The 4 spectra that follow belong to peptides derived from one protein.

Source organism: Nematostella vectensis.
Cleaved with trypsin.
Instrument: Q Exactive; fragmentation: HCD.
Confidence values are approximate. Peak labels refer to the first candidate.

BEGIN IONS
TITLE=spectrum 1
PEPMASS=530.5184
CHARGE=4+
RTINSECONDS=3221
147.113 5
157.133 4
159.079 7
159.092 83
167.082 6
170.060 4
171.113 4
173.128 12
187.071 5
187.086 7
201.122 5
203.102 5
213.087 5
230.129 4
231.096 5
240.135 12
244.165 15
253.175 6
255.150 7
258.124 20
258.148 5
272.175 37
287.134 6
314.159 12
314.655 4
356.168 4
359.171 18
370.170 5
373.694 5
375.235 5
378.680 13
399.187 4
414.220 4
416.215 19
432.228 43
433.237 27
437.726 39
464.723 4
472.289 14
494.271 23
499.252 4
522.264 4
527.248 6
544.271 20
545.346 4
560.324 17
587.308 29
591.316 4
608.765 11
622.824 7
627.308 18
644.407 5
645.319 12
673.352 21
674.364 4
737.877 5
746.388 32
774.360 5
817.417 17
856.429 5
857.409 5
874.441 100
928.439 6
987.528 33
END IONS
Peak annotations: y9 at 874.441, immonium W at 159.092, y4 at 432.228, y9 2+ at 437.726, y10 at 987.528, y7 at 746.388, y11 2+ at 587.308, y10 2+ at 494.271, y13 2+ at 673.352, internal AW at 258.124, b5 at 544.271, b4 at 416.215, b6-H2O at 627.308, internal TAW at 359.171, y5 at 560.324, y8 at 817.417, b7-H2O 2+ at 378.680, b6-H2O 2+ at 314.159, b2-H2O at 240.135, b6 at 645.319, y12 2+ at 622.824, b5-NH3 at 527.248, internal SAQ at 287.134, b9-H2O at 928.439, y1 at 147.113, b7 at 774.360, internal GE at 187.071, internal TE at 231.096, b8-H2O at 857.409, y9-H2O at 856.429, y7 2+ at 373.694, internal TE-CO at 203.102, internal TE-H2O at 213.087, b2 at 258.148, y14 2+ at 737.877, b6-NH3 2+ at 314.655, internal IG at 171.113, b4-NH3 at 399.187, internal AW-CO at 230.129, b9-H2O 2+ at 464.723, y4-H2O at 414.220
Proposed peptides: {"KESAQTETAWIGAGEKPGMK": "99%"}

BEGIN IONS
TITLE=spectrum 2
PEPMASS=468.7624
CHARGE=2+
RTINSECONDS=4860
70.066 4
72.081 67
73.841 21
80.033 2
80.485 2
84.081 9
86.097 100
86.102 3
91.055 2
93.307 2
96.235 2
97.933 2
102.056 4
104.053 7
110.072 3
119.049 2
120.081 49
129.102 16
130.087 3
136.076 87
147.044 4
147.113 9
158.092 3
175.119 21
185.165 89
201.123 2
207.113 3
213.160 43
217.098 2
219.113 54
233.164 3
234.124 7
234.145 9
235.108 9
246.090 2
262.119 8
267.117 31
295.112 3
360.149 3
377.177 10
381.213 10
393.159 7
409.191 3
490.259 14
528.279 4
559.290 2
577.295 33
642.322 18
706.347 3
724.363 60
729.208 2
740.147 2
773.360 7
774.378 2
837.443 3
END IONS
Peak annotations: immonium L/I at 86.097, a2 at 185.165, immonium V at 72.081, y6 at 724.363, immonium F at 120.081, b2 at 213.160, y5 at 577.295, y1 at 175.119, y4 at 490.259, y3 at 377.177, internal FS at 235.108, y6-H2O at 706.347, y7 at 837.443, internal FS-CO at 207.113, y3-NH3 at 360.149, y1-NH3 at 158.092, internal SL at 201.123, y5-H2O at 559.290, internal FS-H2O at 217.098
Proposed peptides: {"VLFSLSDR": "99%"}

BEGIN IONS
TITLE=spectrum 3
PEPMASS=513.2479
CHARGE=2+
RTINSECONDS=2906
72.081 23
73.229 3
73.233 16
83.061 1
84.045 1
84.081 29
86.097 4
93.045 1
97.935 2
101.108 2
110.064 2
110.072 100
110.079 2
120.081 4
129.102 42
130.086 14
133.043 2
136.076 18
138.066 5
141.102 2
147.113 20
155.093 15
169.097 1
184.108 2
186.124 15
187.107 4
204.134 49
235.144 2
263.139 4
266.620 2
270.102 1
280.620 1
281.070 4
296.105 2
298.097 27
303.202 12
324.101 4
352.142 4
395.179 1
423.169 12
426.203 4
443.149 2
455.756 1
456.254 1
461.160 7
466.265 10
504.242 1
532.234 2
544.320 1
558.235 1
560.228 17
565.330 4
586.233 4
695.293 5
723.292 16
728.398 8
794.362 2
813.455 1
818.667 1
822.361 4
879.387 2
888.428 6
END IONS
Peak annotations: immonium H at 110.072, y2 at 204.134, y1-H2O at 129.102, immonium K-NH3 at 84.081, b2 at 298.097, immonium V at 72.081, y1 at 147.113, immonium Y at 136.076, b4 at 560.228, b5 at 723.292, y2-H2O at 186.124, y1-NH3 at 130.086, internal C(cam)YV at 423.169, y3 at 303.202, y4 at 466.265, y6 at 728.398, b3 at 461.160, y7 at 888.428, a5 at 695.293, internal C(cam)Y at 324.101, internal YV at 263.139, y5 at 565.330, b6 at 822.361, internal C(cam)YVY at 586.233, internal YVY at 426.203, y2-NH3 at 187.107, internal YV-CO at 235.144, internal C(cam)Y-CO at 296.105, immonium K at 101.108, b3-H2O at 443.149, immonium C(cam) at 133.043, a6 at 794.362, a4 at 532.234, b7 at 879.387, a2 at 270.102, precursor-H2O 2+ at 504.242, b4 2+ at 280.620
Proposed peptides: {"HC(cam)YVYVGK": "99%"}

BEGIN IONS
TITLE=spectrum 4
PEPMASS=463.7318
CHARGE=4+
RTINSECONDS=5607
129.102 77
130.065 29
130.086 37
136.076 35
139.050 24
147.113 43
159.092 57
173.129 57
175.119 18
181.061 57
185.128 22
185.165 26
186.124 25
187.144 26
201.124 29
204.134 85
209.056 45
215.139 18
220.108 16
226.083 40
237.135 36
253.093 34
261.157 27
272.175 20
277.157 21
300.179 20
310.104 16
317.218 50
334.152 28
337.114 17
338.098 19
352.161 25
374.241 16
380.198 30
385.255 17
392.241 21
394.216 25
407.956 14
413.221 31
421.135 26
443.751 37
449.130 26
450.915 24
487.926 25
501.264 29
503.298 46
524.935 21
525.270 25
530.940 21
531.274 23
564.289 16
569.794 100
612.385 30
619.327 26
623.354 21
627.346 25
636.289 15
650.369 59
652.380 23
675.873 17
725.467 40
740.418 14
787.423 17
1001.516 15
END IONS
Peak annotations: y9 2+ at 569.794, y2 at 204.134, y1-H2O at 129.102, y5 at 650.369, immonium W at 159.092, y3 at 317.218, y4 at 503.298, y1 at 147.113, b2-H2O at 226.083, y1-NH3 at 130.086, y7 2+ at 443.751, y10 3+ at 413.221, y9 3+ at 380.198, y8 2+ at 501.264, y10 2+ at 619.327, internal VHD at 352.161, y6 2+ at 394.216, y2-H2O at 186.124, y11 3+ at 450.915, y11 2+ at 675.873, y6 at 787.423, y8 at 1001.516
Proposed peptides: {"ENEELVHDVHFWIGK": "99%"}

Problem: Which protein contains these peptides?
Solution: Gelsolin-like domain-containing protein (NEMVEDRAFT_v1g243391, A7S7K4).

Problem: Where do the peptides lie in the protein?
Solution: KESAQTETAWIGAGEKPGMK (30-49), ENEELVHDVHFWIGK (83-97), VLFSLSDR (275-282), HCYVYVGK (315-322).

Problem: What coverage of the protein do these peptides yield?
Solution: Sequence coverage is 14% (51 of 366 residues).